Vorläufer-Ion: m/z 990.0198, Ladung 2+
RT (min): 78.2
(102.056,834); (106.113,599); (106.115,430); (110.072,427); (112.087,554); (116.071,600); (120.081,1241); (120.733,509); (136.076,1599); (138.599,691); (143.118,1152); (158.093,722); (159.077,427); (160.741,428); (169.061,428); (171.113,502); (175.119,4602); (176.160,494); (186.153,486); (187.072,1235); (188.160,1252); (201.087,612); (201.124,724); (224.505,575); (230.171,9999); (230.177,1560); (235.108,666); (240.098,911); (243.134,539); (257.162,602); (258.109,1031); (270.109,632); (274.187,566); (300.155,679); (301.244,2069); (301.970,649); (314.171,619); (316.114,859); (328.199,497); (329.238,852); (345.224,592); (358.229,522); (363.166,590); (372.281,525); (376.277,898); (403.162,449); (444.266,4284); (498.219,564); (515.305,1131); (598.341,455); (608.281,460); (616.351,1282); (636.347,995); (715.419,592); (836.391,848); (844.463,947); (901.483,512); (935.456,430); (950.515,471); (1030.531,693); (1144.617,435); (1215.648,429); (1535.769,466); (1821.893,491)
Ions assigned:
- Imm-E, 102.056
- Imm-R-NH3, 112.087
- Imm-Y, 136.076
- y1-NH3, 158.093
- y1, 175.119
- whole tag, 230.171
- y2-NH3, 257.162
- y2, 274.187
- GEL internal, 300.155
- a1, 301.244
- ELA internal, 314.171
- EGE internal, 316.114
- y3-NH3, 328.199
- b1, 329.238
- y3, 345.224
- QYA internal, 363.166
- b2, 444.266
- b3, 515.305
- b4-H2O, 598.341
- b4, 616.351
- y5, 636.347
- b5, 715.419
- b6, 844.463
- b7, 901.483
- b8, 1030.531
- y14, 1535.769
ID: (+229.16)-VDATVEGELAEQYAVR
Conf.: almost certain, 99%
Formula: C83[13C]4H140N21[15N]O30
Calculated mass: 1978.0210 Da
Precursor error: +2.0 ppm
Explained intensity: 60%
Cleavages seen: 12 of 15
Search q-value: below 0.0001
Neutral mass: 1978.025 Da
Order not fixed by the main ion series: L9-E11, Q12-Y13

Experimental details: Sample organism: Drosophila melanogaster. Protease for the digest: trypsin. How were the ions fragmented? By HCD.